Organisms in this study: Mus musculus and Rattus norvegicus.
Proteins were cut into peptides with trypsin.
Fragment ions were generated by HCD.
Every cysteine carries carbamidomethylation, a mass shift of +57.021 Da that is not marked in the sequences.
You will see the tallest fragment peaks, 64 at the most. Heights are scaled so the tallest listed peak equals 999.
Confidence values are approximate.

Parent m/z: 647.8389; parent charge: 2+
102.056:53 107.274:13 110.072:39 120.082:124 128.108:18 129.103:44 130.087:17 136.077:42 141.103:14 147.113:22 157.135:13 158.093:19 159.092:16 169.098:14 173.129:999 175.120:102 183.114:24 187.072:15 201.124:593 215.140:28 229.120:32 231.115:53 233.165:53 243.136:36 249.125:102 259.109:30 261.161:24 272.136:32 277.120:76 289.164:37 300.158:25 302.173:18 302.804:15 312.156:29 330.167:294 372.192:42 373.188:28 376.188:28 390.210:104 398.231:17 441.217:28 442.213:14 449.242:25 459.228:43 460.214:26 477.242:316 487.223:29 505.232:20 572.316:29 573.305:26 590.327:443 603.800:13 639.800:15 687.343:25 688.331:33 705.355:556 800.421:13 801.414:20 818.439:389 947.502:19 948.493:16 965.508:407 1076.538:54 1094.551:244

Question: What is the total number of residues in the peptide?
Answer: 11 residues in total.

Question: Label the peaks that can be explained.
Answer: y_1+ (175.120) | y_2+ (289.164) | y_3+ (390.210) | y_8+ (965.508) | y_9+ (1094.551) | b_2+ (201.124) | b_3+ (330.167) | b_4+ (477.242) | b_5+ (590.327) | b_6+ (705.355) | b_7+ (818.439) | y_1-NH3+ (158.093) | y_2-NH3+ (272.136) | y_3-NH3+ (373.188) | y_4-NH3+ (460.214) | y_5-NH3+ (573.305) | y_6-NH3+ (688.331) | y_7-NH3+ (801.414) | y_8-H2O+ (947.502) | y_8-NH3+ (948.493) | y_9-H2O+ (1076.538) | b_2-H2O+ (183.114) | b_3-H2O+ (312.156) | b_4-H2O+ (459.228) | b_5-H2O+ (572.316) | b_6-H2O+ (687.343) | b_7-H2O+ (800.421) | a_2+ (173.129) | a_3+ (302.173) | a_4+ (449.242) | internal LE-CO (215.140) | internal LD (229.120) | internal FL-CO (233.165) | internal LE (243.136) | internal EF-CO (249.125) | internal EF-H2O (259.109) | internal FL (261.161) | internal EF (277.120) | internal FLD (376.188) | internal EFLD (505.232) | imm(E) (102.056) | imm(F) (120.082)

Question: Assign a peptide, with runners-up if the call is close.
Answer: SLEFLDLSTNR
ID confidence: confident, 99%
Lower-ranked matches: none in contention

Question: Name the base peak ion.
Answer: The annotation at m/z 173.129 is a_2+, which stands for the first 2 residues (SL), charge 1+, minus CO.

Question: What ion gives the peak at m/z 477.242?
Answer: What appears at m/z 477.242 is b_4+, namely the first 4 residues (SLEF), charge 1+.